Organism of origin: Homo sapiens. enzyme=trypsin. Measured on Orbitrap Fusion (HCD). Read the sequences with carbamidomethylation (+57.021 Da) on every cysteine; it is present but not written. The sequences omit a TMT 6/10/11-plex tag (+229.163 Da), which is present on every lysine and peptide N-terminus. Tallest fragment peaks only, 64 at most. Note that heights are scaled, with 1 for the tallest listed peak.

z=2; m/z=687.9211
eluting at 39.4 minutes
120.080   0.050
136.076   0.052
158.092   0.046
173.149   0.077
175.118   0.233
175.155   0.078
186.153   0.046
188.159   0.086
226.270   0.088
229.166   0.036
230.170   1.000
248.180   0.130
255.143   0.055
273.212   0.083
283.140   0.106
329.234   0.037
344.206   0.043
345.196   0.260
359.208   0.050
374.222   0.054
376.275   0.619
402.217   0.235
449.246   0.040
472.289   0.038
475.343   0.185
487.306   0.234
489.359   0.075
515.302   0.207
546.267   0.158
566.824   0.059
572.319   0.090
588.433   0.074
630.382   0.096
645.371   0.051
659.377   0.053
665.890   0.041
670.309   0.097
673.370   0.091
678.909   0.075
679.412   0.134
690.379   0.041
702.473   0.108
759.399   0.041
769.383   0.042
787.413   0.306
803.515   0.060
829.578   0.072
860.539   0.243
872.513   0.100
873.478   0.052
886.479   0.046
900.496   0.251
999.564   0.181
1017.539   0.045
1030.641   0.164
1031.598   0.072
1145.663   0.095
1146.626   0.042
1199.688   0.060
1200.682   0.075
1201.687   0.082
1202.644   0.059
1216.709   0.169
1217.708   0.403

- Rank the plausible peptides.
    N[+0.9840]GIGTNLVK [0.99]

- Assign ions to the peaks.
  cleaved tag (230.170), b1 (345.196), a2 (374.222), y1 (376.275), b2 (402.217), y2 (475.343), b3 (515.302), b4 (572.319), a5 (645.371), b5 (673.370), precursor-H2O²⁺ (678.909), precursor-NH3²⁺ (679.412), y4 (702.473), b6 (787.413), y5 (803.515), y6 (860.539), b7 (900.496), b8 (999.564), y8 (1030.641)

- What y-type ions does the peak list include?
  y1, y2, y4, y5, y6 and y8.

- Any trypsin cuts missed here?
  None present.

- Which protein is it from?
  N-alpha-acetyltransferase 30 (NAA30, Q147X3), residues 296 to 304.

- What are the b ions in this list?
  b1, b2, b3, b4, b5, b6, b7 and b8.